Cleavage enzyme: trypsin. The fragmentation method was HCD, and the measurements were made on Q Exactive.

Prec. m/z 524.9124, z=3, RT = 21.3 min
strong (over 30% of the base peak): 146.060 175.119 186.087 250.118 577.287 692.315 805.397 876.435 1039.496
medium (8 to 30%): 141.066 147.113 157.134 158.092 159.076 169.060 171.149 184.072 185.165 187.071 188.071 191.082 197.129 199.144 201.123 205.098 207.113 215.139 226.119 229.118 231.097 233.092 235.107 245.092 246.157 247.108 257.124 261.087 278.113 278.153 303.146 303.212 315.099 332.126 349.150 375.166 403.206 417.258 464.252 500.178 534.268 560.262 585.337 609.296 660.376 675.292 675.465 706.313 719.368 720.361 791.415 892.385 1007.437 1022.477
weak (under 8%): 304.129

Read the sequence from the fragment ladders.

Neutral precursor mass: 1571.715 Da, from m/z 524.9124 at charge 3+.

For the y series, read from the C-terminus and start from water plus a proton (19.018):
y1 175.119: +156.101 = R
y2 303.212: +128.093 = K
y3 417.258: +114.046 = N
y4 577.287: +160.029 = C(+57.02)
y5 692.315: +115.028 = D
y6 805.397: +113.082 = L/I
y7 876.435: +71.038 = A
y8 1039.496: +163.061 = Y
Remainder from the last y ion to MH+: 533.23 = an unassigned stretch

b series, reading in from the N-terminus, initial value a proton (1.007):
b2 278.113: +277.106 = a gap that could be N + Y
b3 349.150: +71.037 = A

Given the precursor mass, the b ion at 349.150 and the y ion at 1039.496 break bonds that are 185.08 apart: a gap that could be A + N, or G + Q

Partial sequence: [gap 277.106]A[gap 185.08]YALDC[Carbamidomethyl]NKR. Mass does not tell L from I, so L stands for either.

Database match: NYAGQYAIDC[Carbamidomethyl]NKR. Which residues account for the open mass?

NY accounts for the 277.106 gap (calc. 277.106).
GQ accounts for the 185.08 gap (calc. 185.080).
Peptide mass: 1571.715 Da (calculated).

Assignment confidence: 99%
Identified fragments: y1 at 175.119, y2 at 303.212, y3 at 417.258, y4 at 577.287, y5 at 692.315, y6 at 805.397, y6²⁺ at 403.206, y7 at 876.435, y8 at 1039.496, b2 at 278.113, b3 at 349.150, y1-NH3 at 158.092, y4-NH3 at 560.262, y5-NH3 at 675.292, y8-NH3 at 1022.477, b2-NH3 at 261.087, b3-NH3 at 332.126, a2 at 250.118, int GQ at 186.087, int ID-CO at 201.123, int YA-CO at 207.113, int ID at 229.118, int YA at 235.107, int AGQ at 257.124